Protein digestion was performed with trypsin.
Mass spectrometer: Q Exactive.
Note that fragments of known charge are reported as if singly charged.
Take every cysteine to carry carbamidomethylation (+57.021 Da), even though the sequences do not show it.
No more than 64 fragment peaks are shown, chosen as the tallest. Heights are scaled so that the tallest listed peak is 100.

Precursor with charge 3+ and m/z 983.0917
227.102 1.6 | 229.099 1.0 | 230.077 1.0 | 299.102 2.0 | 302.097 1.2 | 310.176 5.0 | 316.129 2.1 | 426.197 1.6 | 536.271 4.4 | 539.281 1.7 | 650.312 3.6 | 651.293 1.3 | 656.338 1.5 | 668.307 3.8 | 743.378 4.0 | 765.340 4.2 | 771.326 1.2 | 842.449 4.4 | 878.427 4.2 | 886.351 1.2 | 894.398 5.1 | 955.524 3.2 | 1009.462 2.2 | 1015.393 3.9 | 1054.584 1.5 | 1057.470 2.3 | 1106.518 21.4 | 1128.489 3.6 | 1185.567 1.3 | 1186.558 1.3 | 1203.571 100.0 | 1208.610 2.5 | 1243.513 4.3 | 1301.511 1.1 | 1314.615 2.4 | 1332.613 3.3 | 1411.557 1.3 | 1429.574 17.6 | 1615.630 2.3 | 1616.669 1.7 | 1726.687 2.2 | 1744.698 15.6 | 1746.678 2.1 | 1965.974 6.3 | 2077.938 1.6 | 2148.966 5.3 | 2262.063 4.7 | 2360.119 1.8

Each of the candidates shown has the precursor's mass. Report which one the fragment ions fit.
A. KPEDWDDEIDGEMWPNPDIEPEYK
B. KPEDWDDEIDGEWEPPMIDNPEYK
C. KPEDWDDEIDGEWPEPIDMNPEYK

Candidate B, KPEDWDDEIDGEWEPPMIDNPEYK. Number of matched b and y ions: 9 for A, 17 for B and 13 for C.

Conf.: 0.99
Labelled peaks: 310.176 y2, 536.271 y4, 650.312 y5, 765.340 y6, 878.427 y7, 1009.462 y8, 1106.518 y9, 1203.571 y10, 1332.613 y11, 771.326 b6, 886.351 b7, 1015.393 b8, 1128.489 b9, 1243.513 b10, 1429.574 b12, 1615.630 b13, 1744.698 b14, 1185.567 y10-18, 1186.558 y10-17, 1314.615 y11-18, 227.102 b4-17^2, 1411.557 b12-18, 1726.687 b14-18, 229.099 int. PM, 230.077 int. DN, 302.097 int. DGE, 316.129 int. EW, 668.307 int. PPMIDN